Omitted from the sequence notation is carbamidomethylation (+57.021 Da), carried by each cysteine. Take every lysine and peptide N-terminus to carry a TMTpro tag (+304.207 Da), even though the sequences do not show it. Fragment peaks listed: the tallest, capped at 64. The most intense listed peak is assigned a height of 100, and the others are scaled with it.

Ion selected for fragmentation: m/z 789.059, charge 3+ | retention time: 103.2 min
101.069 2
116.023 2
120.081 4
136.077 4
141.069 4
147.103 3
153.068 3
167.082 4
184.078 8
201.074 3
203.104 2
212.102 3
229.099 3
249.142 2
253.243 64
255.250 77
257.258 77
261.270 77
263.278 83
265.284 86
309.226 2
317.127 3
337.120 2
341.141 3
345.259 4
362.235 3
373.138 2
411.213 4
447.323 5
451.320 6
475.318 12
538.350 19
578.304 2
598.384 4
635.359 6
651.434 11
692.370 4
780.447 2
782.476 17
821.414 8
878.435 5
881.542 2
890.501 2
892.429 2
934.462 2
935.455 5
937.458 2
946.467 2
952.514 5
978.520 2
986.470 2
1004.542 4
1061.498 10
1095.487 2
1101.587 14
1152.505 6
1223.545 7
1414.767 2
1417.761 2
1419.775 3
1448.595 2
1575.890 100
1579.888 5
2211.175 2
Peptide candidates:
* LGCGEGGCGACTVMISK (90%)
Molecular formula: C84[13C]14H167N23[15N]4O31S4; Matched intensity: 13%; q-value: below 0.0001; Measured neutral mass: 2364.155 Da
Explained peaks: y1 451.320, y2 538.350, y3 651.434, y4 782.476, y5 881.542, b2 475.318, b4 692.370, b5 821.414, b6 878.435, b7 935.455, b8 1095.487, b9 1152.505, b10 1223.545, a2 447.323

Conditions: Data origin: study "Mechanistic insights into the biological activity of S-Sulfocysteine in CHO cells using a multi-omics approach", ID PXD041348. This one is from Cricetulus griseus. Recorded for this sample: run type: fraction series; strain: CHO-K1 GS; material: cells; extract: tryptic peptides, high pH reversed-phase fraction; fraction: fraction 3. Enzyme: trypsin. The instrument in this experiment was timsTOF Pro.